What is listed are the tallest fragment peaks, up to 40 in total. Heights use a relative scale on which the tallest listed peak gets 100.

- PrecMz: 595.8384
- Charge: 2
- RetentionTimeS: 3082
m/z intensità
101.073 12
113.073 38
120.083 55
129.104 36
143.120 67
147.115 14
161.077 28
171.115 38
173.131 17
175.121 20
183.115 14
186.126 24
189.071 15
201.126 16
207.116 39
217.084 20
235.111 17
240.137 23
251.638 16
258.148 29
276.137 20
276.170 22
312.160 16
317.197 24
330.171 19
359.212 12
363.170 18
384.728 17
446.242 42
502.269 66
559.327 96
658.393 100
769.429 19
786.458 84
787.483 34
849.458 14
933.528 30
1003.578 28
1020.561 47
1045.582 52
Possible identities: {"GLSFQVIEAAR": 0.99}
Modifications: none
Chemical formula: C53H87N15O16
Calculated mass: 1189.6455 Da
Precursor error: +14.0 ppm
Bond coverage: 8 of 10
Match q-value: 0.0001
Species: Carnobacterium divergens
Stretches of unproven order: G1-L2
Assigned peaks: {"175.121": "y1 +R", "317.197": "y3 +AA", "446.242": "y4 +E", "559.327": "y5 +I", "658.393": "y6 +V", "786.458": "y7 +Q", "933.528": "y8 +F", "1020.561": "y9 +S", "171.115": "b2 +GL", "258.148": "b3 +S", "769.429": "y7-NH3", "384.728": "y7-H2O 2+", "502.269": "y9-NH3 2+", "240.137": "b3-H2O", "143.120": "a2", "173.131": "LS-CO internal", "183.115": "LS-H2O internal", "201.126": "LS internal", "207.116": "SF-CO internal", "235.111": "SF internal", "276.137": "FQ internal", "363.170": "SFQ internal", "101.073": "Q immonium", "120.083": "F immonium"}

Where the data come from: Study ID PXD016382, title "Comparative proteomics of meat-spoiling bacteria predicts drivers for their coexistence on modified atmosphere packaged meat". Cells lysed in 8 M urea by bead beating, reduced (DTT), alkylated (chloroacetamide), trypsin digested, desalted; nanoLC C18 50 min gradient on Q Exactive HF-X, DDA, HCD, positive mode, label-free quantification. Sample details: material: bacterial cells; medium: meat simulation medium; time: exponential growth phase. Proteins were proteolysed with trypsin. Acquisition details: instrument Q Exactive HF-X, fragmentation HCD.